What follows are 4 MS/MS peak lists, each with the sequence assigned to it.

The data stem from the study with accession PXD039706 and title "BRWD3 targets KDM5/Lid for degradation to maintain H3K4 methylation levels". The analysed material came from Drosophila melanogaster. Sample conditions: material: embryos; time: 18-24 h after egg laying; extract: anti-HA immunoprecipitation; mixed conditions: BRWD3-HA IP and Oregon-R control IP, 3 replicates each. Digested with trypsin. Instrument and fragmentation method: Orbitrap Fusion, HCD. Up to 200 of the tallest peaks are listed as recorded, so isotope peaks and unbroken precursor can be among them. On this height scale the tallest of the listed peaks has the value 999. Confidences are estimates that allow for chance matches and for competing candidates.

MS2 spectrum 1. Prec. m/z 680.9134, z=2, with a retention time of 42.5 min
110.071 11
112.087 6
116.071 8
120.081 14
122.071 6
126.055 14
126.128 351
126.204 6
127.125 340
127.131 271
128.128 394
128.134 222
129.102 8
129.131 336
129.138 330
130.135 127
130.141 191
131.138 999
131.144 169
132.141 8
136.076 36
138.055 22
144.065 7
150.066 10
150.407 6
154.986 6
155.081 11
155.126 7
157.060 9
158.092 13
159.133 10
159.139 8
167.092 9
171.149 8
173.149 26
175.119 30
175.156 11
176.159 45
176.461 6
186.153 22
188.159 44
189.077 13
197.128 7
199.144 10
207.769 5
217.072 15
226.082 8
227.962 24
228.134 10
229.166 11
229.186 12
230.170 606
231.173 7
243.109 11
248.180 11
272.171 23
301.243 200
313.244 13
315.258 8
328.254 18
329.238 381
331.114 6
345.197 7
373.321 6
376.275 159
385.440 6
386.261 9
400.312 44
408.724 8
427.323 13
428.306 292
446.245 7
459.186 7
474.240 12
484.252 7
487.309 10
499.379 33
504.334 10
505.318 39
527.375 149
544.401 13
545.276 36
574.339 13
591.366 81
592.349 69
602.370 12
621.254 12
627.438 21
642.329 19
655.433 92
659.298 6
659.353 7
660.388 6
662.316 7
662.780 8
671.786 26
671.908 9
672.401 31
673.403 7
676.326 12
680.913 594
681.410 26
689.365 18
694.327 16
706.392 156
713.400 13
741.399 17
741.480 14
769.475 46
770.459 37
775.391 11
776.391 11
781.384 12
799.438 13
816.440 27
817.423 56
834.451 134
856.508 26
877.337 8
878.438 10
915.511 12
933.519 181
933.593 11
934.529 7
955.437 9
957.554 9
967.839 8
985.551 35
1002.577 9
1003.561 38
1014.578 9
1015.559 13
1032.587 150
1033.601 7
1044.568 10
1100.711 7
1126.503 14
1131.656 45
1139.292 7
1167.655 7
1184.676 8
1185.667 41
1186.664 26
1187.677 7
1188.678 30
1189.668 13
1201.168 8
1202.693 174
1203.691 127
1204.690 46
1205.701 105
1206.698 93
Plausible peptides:
* [TMT6plex]-VVVQNSQ[Deamidated]K[TMT6plex] - confident
Precursor error: -0.4 ppm | Backbone bonds with an ion: 7 of 7 | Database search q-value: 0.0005
Marked peaks:
376.275,y1
505.318,y2
592.349,y3
706.392,y4
834.451,y5
933.519,y6
1032.587,y7
329.238,b1
428.306,b2
527.375,b3
655.433,b4
769.475,b5
856.508,b6
985.551,b7
487.309,y2-H2O
574.339,y3-H2O
689.365,y4-NH3
816.440,y5-H2O
817.423,y5-NH3
408.724,y5-H2O++
915.511,y6-H2O
1014.578,y7-H2O
1015.559,y7-NH3
301.243,a1
400.312,a2
499.379,a3
627.438,a4
741.480,a5
957.554,a7
671.908,prec-H2O++
672.401,prec-NH3++
680.913,prec++
171.149,VV-CO internal
199.144,VV internal
228.134,VQ internal
243.109,QN internal
459.186,QNSQ[Deamidated] internal
230.170,whole tag
126.128,tag reporter
127.125,tag reporter
127.131,tag reporter
128.128,tag reporter
128.134,tag reporter
129.131,tag reporter
129.138,tag reporter
130.135,tag reporter
130.141,tag reporter
131.138,tag reporter
131.144,tag reporter
132.141,tag reporter 13C
231.173,whole tag 13C
681.410,prec++ 13C
934.529,y6 13C

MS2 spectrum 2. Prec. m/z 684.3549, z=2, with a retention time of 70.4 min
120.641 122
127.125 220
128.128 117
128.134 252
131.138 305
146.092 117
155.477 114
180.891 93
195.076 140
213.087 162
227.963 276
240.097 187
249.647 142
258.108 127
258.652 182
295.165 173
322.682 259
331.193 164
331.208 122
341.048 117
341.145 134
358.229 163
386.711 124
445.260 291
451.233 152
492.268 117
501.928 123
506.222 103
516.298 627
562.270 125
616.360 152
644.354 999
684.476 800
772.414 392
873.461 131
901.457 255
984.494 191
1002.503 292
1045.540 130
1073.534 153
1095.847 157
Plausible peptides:
* [TMT6plex]-QSAQQETAIY - confident
Precursor error: +1.5 ppm | Backbone bonds with an ion: 8 of 9 | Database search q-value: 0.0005 | Cleavage: one end was not made by the enzyme
Marked peaks:
295.165,y2
358.229,b1
445.260,b2
516.298,b3
644.354,b4
772.414,b5
901.457,b6
1002.503,b7
1073.534,b8
984.494,b7-H2O
616.360,a4
873.461,a6
1045.540,a8
240.097,QE-H2O internal
258.108,QE internal
127.125,tag reporter
128.128,tag reporter
128.134,tag reporter
131.138,tag reporter

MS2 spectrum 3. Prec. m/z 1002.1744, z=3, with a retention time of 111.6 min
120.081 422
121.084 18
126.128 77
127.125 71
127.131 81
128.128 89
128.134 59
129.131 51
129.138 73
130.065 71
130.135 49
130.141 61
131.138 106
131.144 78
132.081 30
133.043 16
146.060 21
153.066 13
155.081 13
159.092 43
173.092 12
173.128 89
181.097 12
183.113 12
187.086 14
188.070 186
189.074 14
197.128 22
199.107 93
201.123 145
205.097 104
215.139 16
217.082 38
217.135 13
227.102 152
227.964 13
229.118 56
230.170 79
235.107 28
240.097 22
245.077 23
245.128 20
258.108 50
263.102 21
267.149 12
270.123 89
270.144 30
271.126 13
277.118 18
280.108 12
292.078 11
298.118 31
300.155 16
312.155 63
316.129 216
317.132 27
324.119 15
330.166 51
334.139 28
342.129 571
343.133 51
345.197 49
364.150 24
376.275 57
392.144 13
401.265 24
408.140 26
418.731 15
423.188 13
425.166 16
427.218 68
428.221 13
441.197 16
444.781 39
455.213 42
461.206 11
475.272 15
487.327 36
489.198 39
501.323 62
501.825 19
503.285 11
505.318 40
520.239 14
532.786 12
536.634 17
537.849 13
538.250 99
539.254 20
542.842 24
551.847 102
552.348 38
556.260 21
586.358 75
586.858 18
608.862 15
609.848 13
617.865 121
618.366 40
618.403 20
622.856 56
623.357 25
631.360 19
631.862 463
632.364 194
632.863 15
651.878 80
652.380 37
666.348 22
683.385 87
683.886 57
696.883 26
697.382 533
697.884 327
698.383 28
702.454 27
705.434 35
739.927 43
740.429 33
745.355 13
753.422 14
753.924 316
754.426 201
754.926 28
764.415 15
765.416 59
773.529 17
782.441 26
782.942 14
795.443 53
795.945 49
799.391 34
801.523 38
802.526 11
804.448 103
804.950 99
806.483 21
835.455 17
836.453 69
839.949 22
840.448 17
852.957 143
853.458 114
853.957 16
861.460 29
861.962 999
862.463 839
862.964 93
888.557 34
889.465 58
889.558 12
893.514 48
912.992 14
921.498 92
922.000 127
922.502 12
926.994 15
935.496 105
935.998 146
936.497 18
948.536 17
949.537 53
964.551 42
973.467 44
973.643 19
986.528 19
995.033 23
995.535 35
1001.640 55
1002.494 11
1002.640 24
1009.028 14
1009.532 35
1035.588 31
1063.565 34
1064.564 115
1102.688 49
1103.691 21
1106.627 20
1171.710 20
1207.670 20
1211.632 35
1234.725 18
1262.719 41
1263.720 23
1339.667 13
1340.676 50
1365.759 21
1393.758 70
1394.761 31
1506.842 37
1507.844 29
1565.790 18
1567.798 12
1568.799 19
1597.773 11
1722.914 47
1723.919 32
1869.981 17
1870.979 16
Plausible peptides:
* [TMT6plex]-DK[TMT6plex]VSLTC[Carbamidomethyl]MITDFFPEDITVEW - confident
Precursor error: -0.1 ppm | Backbone bonds with an ion: 15 of 20 | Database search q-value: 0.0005 | Cleavage: one end was not made by the enzyme
Marked peaks:
205.097,y1
334.139,y2
345.197,b1
702.454,b2
801.523,b3
401.265,b3++
888.557,b4
444.781,b4++
501.323,b5++
1102.688,b6
551.847,b6++
1262.719,b7
631.862,b7++
1393.758,b8
697.382,b8++
1506.842,b9
753.924,b9++
804.448,b10++
1722.914,b11
861.962,b11++
1869.981,b12
935.496,b12++
1009.028,b13++
187.086,y1-H2O
316.129,y2-H2O
542.842,b6-H2O++
622.856,b7-H2O++
795.443,b10-H2O++
852.957,b11-H2O++
773.529,a3
1234.725,a7
1365.759,a8
173.128,SL-CO internal
183.113,SL-H2O internal
197.128,LT-H2O internal
199.107,PE-CO internal
201.123,SL internal
215.139,LT internal
217.082,TD internal
217.135,FP-CO internal
227.102,PE internal
229.118,DI internal
235.107,DF-CO internal
245.077,ED internal
245.128,FP internal
263.102,DF internal
292.078,C[Carbamidomethyl]M internal
312.155,ITD-H2O internal
324.119,PED-H2O internal
330.166,ITD internal
342.129,PED internal
364.150,TDF internal
455.213,PEDI internal
461.206,MITD internal
489.198,FPED internal
556.260,PEDIT internal
120.081,immonium F
133.043,immonium C(cam)
159.092,immonium W
230.170,whole tag
126.128,tag reporter
127.125,tag reporter
127.131,tag reporter
128.128,tag reporter
128.134,tag reporter
129.131,tag reporter
129.138,tag reporter
130.135,tag reporter
130.141,tag reporter
131.138,tag reporter
131.144,tag reporter
121.084,immonium F 13C
317.132,y2-H2O 13C
343.133,PED internal 13C
501.825,b5++ 13C
552.348,b6++ 13C
623.357,b7-H2O++ 13C
632.364,b7++ 13C
632.863,b7++ 13C2
697.884,b8++ 13C
698.383,b8++ 13C2
754.426,b9++ 13C
754.926,b9++ 13C2
795.945,b10-H2O++ 13C
802.526,b3 13C
804.950,b10++ 13C
853.458,b11-H2O++ 13C
853.957,b11-H2O++ 13C2
862.463,b11++ 13C
862.964,b11++ 13C2
889.558,b4 13C
935.998,b12++ 13C
936.497,b12++ 13C2
1103.691,b6 13C
1263.720,b7 13C
1394.761,b8 13C
1507.844,b9 13C
1723.919,b11 13C
1870.979,b12 13C

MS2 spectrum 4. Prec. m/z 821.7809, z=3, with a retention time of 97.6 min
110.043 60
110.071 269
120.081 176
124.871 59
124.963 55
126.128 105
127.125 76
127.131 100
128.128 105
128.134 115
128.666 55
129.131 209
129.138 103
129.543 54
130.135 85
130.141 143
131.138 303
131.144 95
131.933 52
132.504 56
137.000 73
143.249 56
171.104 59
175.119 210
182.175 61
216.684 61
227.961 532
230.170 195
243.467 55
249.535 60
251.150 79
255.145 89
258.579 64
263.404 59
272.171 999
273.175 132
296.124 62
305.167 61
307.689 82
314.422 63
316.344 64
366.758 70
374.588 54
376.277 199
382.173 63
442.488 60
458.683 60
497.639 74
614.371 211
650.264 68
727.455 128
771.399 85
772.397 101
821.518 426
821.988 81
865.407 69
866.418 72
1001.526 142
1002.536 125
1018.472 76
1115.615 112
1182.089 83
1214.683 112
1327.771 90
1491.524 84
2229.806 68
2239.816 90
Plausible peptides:
* [TMT6plex]-DGVLLC[Carbamidomethyl]NLVIHLDPSSLDPR with an M+1 precursor - probable
Backbone bonds with an ion: 6 of 19 | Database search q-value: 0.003
Marked peaks:
175.119,y1
272.171,y2
771.399,y7
614.371,b4
727.455,b5
1001.526,b7
255.145,y2-NH3
110.071,immonium H
230.170,whole tag
126.128,tag reporter
127.125,tag reporter
127.131,tag reporter
128.128,tag reporter
128.134,tag reporter
129.131,tag reporter
129.138,tag reporter
130.135,tag reporter
130.141,tag reporter
131.138,tag reporter
131.144,tag reporter
273.175,y2 13C
772.397,y7 13C
1002.536,b7 13C